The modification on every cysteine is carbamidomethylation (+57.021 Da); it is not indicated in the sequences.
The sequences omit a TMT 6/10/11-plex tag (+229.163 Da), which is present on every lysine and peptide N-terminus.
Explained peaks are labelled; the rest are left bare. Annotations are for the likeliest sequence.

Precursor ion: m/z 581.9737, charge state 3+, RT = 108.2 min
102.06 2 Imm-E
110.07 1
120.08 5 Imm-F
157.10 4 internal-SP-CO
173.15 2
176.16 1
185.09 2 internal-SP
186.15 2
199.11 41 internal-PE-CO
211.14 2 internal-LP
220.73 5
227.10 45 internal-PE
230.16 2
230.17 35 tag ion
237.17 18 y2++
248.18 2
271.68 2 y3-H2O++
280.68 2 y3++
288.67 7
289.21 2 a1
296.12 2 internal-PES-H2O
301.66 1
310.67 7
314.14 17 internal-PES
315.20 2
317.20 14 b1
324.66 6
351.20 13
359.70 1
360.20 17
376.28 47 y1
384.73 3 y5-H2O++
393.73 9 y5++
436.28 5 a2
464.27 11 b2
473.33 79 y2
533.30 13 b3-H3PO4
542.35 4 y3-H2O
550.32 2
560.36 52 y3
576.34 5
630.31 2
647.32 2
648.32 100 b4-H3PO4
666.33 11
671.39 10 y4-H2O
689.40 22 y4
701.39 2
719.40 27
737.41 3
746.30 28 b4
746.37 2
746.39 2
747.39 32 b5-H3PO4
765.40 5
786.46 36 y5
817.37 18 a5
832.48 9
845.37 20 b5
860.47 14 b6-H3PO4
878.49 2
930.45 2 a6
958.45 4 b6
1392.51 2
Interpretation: SFS[Phospho]DVLPESPK [high]
Source protein: GTPase-activating Rap/Ran-GAP domain-like protein 3 (Garnl3, Q3V0G7)
Protein positions: 447-457
Protein's organism: Mus musculus
Observed mass: 1742.899 Da

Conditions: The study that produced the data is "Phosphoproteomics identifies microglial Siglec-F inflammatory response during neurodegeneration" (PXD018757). Taxonomy: Mus musculus. Sample details: method: TMT labelled, phosphopeptide enrichment, LC-MS/MS. The peptides come from proteins digested with trypsin. Fragmentation = HCD.